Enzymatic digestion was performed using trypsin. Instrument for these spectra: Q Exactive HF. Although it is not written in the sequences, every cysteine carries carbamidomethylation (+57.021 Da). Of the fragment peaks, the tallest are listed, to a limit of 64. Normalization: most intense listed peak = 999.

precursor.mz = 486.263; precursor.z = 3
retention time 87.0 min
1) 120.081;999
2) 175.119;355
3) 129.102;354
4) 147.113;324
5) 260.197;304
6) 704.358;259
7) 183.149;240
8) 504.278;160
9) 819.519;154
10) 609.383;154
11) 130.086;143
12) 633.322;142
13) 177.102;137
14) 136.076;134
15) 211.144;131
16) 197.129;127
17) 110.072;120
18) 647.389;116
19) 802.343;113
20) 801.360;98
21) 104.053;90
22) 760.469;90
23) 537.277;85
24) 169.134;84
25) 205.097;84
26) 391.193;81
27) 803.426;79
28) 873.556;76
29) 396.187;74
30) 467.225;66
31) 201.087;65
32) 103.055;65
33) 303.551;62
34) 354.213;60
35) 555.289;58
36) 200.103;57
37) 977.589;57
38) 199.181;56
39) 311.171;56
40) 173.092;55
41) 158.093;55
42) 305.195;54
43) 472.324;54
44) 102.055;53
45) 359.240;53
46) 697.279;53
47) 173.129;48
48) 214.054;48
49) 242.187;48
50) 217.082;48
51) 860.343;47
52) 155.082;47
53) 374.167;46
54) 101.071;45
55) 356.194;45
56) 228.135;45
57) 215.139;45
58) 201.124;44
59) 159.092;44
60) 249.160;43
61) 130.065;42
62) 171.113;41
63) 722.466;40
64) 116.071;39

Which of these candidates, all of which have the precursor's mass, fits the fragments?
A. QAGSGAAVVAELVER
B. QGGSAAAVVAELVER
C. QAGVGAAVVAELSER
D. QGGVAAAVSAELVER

Answer: C
Ion matches (b and y): 2 for A, 1 for B, 9 for C and 3 for D.

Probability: 0.99
Fragment matches:
a1: 101.071
immonium E: 102.055
y1-NH3: 158.093
y1: 175.119
b2: 200.103
internal AGV: 228.135
b4: 356.194
y3-NH3: 374.167
y3: 391.193
b5-NH3: 396.187
b6-NH3: 467.225
y4: 504.278
b7-H2O: 537.277
b7: 555.289
y5: 633.322
y6: 704.358
y7: 803.426